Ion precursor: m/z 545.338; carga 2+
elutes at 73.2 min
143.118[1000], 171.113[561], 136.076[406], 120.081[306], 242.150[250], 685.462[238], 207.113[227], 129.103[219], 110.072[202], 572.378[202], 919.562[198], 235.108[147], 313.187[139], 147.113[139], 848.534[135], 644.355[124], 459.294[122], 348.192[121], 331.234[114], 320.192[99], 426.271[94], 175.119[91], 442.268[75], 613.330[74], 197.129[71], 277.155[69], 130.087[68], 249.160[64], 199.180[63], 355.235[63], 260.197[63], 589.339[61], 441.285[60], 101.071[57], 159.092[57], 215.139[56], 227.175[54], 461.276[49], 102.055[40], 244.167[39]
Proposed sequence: GIAYLIQALK - 0.99
Calculated monoisotopic mass: 1088.6594 Da | Matched intensity: 78% | Source protein: Protein krasavietz (kra, Q9VNE2) | Taxon: Drosophila melanogaster | Observed mass: 1088.661 Da
Peak assignments: a2 (143.118) | b2 (171.113) | imm. Y (136.076) | b3 (242.150) | y6 (685.462) | internal AY-CO (207.113) | y1-H2O (129.103) | y5 (572.378) | y8 (919.562) | internal AY (235.108) | internal IQA (313.187) | y1 (147.113) | y4 (459.294) | internal IAY (348.192) | y3 (331.234) | internal LIQA (426.271) | y4-NH3 (442.268) | internal YL (277.155) | y1-NH3 (130.087) | internal YL-CO (249.160) | internal LI-CO (199.180) | internal LIQ (355.235) | y2 (260.197) | y4-H2O (441.285) | imm. Q (101.071) | internal LI (227.175) | internal IAYL (461.276)

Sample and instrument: Organism of origin: Drosophila melanogaster. The protease here was trypsin. Note that the data were acquired on Q Exactive with HCD fragmentation.